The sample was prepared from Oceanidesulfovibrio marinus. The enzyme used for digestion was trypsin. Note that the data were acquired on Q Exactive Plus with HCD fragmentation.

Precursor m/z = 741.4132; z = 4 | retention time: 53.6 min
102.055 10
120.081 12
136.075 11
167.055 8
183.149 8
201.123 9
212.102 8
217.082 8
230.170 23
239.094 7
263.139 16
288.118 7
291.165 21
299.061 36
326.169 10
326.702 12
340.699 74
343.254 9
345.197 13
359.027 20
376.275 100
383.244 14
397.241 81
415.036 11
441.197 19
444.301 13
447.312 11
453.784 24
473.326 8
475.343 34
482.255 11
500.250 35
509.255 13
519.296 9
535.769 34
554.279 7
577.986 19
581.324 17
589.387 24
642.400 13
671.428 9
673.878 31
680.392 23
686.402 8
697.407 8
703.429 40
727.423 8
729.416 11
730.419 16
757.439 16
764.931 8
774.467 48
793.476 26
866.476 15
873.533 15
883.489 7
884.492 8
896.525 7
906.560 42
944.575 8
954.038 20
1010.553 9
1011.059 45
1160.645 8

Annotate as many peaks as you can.
y1 (376.275), y2 (475.343), y3 (589.387), y4 (703.429), y5 (774.467), y6 (873.533), y7 (944.575), y9 (1160.645), b1 (345.197), b2 (482.255), b3 (581.324), b3(2+) (291.165), b4 (680.392), b4(2+) (340.699), b5 (793.476), b5(2+) (397.241), b6 (906.560), b6(2+) (453.784), b10(2+) (673.878), b11(2+) (730.419), b14(2+) (866.476), y4-NH3 (686.402), y5-NH3 (757.439), b12-H2O(2+) (764.931), int(LS) (201.123), int(SE) (217.082), int(ASE) (288.118), int(PLD) (326.169), int(PLDD) (441.197), int(PLDDL) (554.279), imm. E (102.055), intact tag (230.170)

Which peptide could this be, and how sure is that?
[TMT6plex]-N[Deamidated]HVVILPLDDLSNAASEAVANNVK[TMT6plex], very strong, 99%

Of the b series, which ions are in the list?
b1, b2, b3, b4, b5, b6, b10, b11 and b14.